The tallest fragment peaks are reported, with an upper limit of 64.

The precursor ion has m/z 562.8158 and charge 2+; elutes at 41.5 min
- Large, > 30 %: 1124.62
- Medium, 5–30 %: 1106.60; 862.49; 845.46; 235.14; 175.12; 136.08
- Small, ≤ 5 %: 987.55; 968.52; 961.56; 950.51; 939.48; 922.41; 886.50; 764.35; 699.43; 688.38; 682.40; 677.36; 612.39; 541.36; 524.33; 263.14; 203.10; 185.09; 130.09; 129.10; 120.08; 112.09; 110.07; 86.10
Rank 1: YVYSAPLRR
Confidence: very strong
Mods: none
Calculated mass: 1123.6138 Da
Share of listed intensity explained: 85%
Protein match: Neuron navigator 2 (NAV2, Q8IVL1)
Location: 844-852
Species: Homo sapiens
Precursor neutral mass: 1123.617 Da
Annotated peaks: {"86.10": "immonium L/I", "112.09": "immonium R-NH3", "136.08": "immonium Y", "175.12": "y1", "235.14": "a2", "263.14": "b2", "524.33": "y4-NH3", "541.36": "y4", "612.39": "y5", "682.40": "y6-NH3", "699.43": "y6", "845.46": "y7-NH3", "862.49": "y7", "950.51": "b8", "961.56": "y8", "1124.62": "parent"}

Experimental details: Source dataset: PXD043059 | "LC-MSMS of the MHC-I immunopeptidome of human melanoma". Source organism: Homo sapiens. Experimental condition: extract: MHC class I immunoprecipitated peptides. No enzymatic digestion preceded the measurement of these peptides. These spectra were measured on orbitrap.